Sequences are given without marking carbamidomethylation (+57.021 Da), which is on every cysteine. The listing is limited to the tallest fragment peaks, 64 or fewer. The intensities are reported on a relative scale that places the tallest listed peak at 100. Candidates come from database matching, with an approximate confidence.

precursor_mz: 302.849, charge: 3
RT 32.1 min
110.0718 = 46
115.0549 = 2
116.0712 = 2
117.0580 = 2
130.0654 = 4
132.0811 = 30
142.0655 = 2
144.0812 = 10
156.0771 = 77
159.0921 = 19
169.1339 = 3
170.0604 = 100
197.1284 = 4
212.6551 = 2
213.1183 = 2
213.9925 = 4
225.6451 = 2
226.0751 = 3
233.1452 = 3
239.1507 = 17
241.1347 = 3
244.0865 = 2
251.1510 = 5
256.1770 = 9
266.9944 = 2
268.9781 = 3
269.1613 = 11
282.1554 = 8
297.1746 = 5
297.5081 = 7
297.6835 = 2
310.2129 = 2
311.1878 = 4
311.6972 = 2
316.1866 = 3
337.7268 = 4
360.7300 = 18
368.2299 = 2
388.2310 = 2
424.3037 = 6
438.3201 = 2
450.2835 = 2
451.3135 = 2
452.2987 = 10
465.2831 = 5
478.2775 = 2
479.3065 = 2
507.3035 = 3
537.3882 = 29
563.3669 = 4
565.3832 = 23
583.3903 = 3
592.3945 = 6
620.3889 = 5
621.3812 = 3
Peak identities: imm. H = 110.07, y1 = 156.08, imm. W = 159.09, b3-17^2 = 213.12, y4^2 = 233.15, y2-18 = 251.15, y2 = 269.16, p-17^3 = 297.17, int(PVL) = 310.21, y6^2 = 360.73, y3 = 368.23, int(VRPV) = 452.30, y4 = 465.28, y5 = 621.38
Possible sequences: {"WVRPVLH": 0.99}
PTMs: none; Theoretical neutral mass: 905.5236 Da; Backbone bonds with an ion: 6 of 6; Organism: Homo sapiens; Precursor neutral mass: 905.525 Da; Residues the ladder does not order: none

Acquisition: organism=Homo sapiens. Tandem mass spectra were obtained by HCD.